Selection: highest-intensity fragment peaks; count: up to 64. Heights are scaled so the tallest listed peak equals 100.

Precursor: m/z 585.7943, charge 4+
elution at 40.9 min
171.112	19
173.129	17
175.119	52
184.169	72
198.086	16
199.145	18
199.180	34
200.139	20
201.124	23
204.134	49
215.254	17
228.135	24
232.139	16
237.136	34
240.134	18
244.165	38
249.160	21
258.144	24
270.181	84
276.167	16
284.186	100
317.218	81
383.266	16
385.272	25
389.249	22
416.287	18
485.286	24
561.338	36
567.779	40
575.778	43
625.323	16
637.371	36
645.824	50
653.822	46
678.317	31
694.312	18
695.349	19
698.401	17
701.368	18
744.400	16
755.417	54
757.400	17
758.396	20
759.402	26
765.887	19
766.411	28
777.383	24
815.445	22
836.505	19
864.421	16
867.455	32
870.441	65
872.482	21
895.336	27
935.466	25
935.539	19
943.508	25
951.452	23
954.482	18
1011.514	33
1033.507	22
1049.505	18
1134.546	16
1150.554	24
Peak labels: no assignments
Likeliest peptide: not identified
Measured neutral mass: 2339.148 Da

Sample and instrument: Protein digestion was performed with trypsin. Note that the data were acquired on Q Exactive HF-X with HCD fragmentation.